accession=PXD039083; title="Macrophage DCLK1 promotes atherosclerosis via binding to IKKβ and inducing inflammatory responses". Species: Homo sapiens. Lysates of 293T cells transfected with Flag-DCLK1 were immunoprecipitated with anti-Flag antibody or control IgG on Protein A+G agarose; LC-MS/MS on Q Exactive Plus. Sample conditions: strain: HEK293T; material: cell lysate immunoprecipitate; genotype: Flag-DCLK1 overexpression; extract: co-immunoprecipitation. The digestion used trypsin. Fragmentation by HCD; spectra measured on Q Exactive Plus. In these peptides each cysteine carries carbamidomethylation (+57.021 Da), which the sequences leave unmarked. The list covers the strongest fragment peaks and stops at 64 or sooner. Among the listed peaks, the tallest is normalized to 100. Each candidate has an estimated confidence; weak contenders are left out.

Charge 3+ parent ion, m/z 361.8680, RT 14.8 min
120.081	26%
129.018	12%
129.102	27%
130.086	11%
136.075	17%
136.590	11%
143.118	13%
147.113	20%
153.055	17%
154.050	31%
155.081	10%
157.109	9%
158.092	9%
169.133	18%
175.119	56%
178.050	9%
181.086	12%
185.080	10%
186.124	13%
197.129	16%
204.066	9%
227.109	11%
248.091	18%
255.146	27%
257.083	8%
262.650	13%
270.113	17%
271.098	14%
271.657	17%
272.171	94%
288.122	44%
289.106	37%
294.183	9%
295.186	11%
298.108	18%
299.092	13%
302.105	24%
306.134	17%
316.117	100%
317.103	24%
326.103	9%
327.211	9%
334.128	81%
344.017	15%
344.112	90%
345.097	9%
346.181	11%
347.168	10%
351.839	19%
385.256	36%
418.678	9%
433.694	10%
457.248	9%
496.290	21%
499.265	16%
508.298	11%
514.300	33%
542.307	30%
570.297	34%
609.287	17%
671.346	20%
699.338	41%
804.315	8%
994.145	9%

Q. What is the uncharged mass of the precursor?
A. 1082.582 Da [(m/z − 1.00728) × 3].

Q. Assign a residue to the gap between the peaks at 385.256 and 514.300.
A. The gap equals 129.044 and corresponds to glutamate (E), which has a residue mass of 129.043.

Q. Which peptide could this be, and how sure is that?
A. GLRDGAELPR
Conf.: confident

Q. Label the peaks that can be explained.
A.
mz,ion
136.590,y2^2+
143.118,a2
157.109,y1-H2O
158.092,y1-NH3
175.119,y1
255.146,y2-NH3
272.171,y2
327.211,b3
385.256,y3
457.248,y8^2+
496.290,y4-H2O
499.265,b5
514.300,y4
542.307,a6
570.297,b6
671.346,a7
699.338,b7